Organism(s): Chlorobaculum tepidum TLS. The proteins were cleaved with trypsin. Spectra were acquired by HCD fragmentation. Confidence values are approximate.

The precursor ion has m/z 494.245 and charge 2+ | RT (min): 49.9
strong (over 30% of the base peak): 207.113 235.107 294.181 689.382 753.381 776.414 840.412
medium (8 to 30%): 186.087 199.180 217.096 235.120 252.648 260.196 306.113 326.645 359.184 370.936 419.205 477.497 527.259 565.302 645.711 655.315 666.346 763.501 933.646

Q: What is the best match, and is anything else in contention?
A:
#1 FSSTSAM(+15.99)IK: high, 99%

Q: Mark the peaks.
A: 207.113 is a2; 217.096 is b2-H2O; 235.107 is b2; 260.196 is y2; 306.113 is internal-SAM(+15.99); 565.302 is y5; 666.346 is y6; 689.382 is y7-CH4SO; 753.381 is y7; 776.414 is y8-CH4SO; 840.412 is y8

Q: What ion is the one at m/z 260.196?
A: m/z 260.196: y2, the last 2 residues (IK), charge 1+.